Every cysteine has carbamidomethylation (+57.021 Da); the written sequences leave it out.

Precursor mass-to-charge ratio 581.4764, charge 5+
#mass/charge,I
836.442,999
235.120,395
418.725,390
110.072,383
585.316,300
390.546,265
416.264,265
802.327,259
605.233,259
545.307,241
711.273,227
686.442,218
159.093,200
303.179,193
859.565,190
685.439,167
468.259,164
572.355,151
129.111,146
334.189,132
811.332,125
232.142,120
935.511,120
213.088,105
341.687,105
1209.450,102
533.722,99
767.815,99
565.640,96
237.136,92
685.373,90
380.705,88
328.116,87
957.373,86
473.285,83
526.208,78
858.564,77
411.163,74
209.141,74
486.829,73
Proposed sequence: SDWHGWMGHDPDISLPHVPGHELAGR - 0.99
Modified residues: none
Formula: C129H183N39O37S
Theoretical neutral mass: 2902.3358 Da
Precursor error: +3.4 ppm
Intensity explained: 82%
Backbone bonds with an ion: 14 of 25
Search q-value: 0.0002
Protein's organism: Rhizobium etli
Marked peaks:
- H immonium, 110.07
- W immonium, 159.09
- internal HV-CO, 209.14
- internal DP, 213.09
- y2, 232.14
- internal PH, 235.12
- internal HV, 237.14
- y3, 303.18
- internal DPD, 328.12
- internal PHV, 334.19
- y6^2+, 341.69
- y11^3+, 390.55
- y4, 416.26
- y8^2+, 418.73
- y9^2+, 468.26
- b4, 526.21
- y5, 545.31
- y16^3+, 565.64
- y11^2+, 585.32
- b10^2+, 605.23
- y13^2+, 685.37
- b12^2+, 711.27
- b13^2+, 767.82
- b14-H2O^2+, 802.33
- b14^2+, 811.33
- y8, 836.44
- y9, 935.51
- b8, 957.37
- b10, 1209.45

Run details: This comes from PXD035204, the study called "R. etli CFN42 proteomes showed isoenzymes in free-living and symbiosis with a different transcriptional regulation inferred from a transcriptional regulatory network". The analysed material came from Rhizobium etli CFN 42. The sample: strain: CFN42; material: bacteroids from root nodules; setting: symbiosis with Phaseolus vulgaris; time: 18 days post-inoculation. For digestion, trypsin was used. Spectra were acquired by HCD fragmentation; the instrument was LTQ.